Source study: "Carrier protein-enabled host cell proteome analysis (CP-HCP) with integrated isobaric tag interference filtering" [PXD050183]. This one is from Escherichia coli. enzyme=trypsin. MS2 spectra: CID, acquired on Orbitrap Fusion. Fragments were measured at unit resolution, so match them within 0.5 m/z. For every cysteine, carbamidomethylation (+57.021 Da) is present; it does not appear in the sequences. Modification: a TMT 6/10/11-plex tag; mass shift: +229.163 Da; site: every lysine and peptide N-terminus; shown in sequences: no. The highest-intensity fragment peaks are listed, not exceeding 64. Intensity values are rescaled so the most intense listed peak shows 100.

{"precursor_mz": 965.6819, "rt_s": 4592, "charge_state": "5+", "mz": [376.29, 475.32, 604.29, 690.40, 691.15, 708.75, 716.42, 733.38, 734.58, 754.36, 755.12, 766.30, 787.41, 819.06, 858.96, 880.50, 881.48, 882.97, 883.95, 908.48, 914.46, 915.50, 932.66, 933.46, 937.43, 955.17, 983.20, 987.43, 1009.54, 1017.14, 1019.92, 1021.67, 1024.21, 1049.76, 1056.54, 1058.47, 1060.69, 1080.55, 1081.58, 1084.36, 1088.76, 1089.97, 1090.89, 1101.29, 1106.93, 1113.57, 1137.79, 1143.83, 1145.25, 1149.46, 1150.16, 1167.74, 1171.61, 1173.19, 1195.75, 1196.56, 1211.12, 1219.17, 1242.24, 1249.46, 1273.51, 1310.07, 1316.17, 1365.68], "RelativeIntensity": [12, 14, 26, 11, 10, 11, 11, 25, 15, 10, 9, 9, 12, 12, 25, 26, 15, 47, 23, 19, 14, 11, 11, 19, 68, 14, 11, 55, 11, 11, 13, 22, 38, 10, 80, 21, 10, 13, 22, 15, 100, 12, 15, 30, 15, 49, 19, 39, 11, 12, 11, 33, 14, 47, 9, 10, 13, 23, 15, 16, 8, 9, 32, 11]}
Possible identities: unidentified
Neutral mass: 4823.373 Da